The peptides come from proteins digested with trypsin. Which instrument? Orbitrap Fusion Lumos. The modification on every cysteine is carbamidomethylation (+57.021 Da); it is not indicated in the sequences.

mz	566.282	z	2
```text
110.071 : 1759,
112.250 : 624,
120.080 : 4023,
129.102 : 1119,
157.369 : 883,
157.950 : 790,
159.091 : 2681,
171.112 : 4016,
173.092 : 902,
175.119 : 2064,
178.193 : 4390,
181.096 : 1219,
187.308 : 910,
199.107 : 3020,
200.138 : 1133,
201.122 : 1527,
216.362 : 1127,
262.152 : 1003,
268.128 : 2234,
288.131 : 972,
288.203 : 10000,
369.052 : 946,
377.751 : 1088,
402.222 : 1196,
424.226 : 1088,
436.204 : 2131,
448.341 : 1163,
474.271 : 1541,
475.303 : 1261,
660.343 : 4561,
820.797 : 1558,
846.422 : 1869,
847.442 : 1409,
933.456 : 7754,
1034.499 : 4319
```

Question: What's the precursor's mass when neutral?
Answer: With 1.00728 as the proton mass, (m/z − 1.00728) × 2 = 1130.549 Da.

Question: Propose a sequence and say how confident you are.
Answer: PTSWWADLR (almost certain, 99%)

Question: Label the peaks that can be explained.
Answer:
- 159.091: immonium W
- 171.112: a2
- 175.119: y1
- 181.096: b2-H2O
- 199.107: b2
- 268.128: b3-H2O
- 288.203: y2
- 474.271: y4
- 660.343: y5
- 846.422: y6
- 933.456: y7
- 1034.499: y8